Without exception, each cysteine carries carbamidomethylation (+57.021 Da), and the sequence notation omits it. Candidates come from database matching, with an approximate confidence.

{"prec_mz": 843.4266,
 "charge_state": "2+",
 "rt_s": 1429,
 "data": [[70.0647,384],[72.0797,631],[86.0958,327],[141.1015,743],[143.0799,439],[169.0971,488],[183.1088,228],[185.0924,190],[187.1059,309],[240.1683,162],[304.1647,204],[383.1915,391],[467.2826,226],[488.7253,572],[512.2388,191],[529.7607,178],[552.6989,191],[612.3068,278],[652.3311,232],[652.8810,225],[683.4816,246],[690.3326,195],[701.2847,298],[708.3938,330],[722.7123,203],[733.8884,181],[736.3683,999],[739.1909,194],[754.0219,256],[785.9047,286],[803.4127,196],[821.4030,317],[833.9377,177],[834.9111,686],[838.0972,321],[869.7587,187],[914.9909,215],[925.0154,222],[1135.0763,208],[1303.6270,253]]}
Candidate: DVPAVEITHSFWER (80%)
Measured neutral mass: 1684.839 Da
Fragment ions:
ion	m/z
imm. P	70.0647
imm. V	72.0797
imm. L/I	86.0958
a2+	187.1059
y2+	304.1647
b4+	383.1915
y8-NH3++	529.7607
y10++	652.3311
y12++	736.3683
y13++	785.9047
p-NH3++	834.9111
y10+	1303.6270

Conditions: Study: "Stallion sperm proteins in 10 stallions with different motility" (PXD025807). Species sampled: Equus caballus. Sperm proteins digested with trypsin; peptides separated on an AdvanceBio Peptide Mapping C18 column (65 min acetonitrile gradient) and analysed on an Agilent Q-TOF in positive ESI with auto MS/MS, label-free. Sample conditions: material: spermatozoa; method: reversed-phase UHPLC, positive ESI, Q-TOF, auto MS/MS, label-free. Peptides were produced with trypsin as the protease. Precursors were fragmented using CID.